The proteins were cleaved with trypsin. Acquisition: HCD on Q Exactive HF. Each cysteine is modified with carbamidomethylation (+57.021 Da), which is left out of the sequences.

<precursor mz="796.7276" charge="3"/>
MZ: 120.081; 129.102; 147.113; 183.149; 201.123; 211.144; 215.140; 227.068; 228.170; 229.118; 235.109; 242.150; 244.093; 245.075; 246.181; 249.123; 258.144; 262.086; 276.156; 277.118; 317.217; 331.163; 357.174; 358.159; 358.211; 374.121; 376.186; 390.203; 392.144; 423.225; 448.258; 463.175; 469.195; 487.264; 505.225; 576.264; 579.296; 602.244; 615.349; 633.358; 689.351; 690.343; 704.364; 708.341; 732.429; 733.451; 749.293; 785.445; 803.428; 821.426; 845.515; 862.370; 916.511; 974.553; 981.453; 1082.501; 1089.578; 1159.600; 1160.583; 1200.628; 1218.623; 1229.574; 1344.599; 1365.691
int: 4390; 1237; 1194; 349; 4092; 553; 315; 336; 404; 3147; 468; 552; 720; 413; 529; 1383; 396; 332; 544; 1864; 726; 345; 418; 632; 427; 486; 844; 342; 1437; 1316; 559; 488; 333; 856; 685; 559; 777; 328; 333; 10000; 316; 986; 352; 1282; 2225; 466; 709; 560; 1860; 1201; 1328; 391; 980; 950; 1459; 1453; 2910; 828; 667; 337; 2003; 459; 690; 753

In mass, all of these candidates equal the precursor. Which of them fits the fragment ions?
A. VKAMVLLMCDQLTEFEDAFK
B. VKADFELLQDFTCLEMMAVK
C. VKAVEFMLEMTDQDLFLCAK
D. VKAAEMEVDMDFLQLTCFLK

Option B.

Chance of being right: 0.99
Fragment annotation: y1 +K (147.113), y2 +V (246.181), y3 +A (317.217), y4 +M (448.258), y5 +M (579.296), y6 +E (708.341), y7 +L (821.426), y8 +C (981.453), y9 +T (1082.501), y10 +F (1229.574), y11 +D (1344.599), b2 +VK (228.170), b6 (690.343), b7 +L (803.428), b8 +L (916.511), b10 +QD (1159.600), b12²⁺ +FT (704.364), y1-H2O (129.102), b2-NH3 (211.144), internal-LQD (357.174), internal-FEL (390.203), internal-DFE (392.144), internal-DFEL (505.225), immonium F (120.081)